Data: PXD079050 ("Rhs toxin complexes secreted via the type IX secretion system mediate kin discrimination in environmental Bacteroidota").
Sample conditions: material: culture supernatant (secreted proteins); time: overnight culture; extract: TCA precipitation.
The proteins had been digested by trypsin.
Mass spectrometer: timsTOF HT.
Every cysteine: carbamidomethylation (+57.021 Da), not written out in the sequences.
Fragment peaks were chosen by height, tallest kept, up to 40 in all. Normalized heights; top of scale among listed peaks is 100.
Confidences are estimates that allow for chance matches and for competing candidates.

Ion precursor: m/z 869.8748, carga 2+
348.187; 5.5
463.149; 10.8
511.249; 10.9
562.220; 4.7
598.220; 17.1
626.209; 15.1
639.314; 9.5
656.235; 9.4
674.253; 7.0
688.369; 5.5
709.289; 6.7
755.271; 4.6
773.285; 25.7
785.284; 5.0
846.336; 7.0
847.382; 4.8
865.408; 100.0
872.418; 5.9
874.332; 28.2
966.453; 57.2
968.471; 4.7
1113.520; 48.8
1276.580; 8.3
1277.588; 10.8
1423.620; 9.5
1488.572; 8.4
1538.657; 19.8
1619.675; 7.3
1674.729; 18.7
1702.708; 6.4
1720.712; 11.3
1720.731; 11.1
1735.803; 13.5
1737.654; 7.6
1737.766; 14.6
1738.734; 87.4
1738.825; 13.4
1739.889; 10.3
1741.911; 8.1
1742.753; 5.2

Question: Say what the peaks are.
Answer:
348.187,y4
511.249,y5 +Y
639.314,y6 +Q
865.408,y8 +PE
966.453,y9 +T
1113.520,y10 +F
1276.580,y11 +Y
1423.620,y12 +M[+15.9949]
1538.657,y13 +D
463.149,b4
626.209,b5 +Y
773.285,b6 +F
874.332,b7 +T
847.382,y8-H2O
755.271,b6-H2O
1488.572,b13-NH3
598.220,a5
846.336,a7
1738.734,p
1277.588,y11 isotope

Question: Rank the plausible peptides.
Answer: AEDM[+15.9949]YFTPEQYGGSK
Assignment confidence: very strong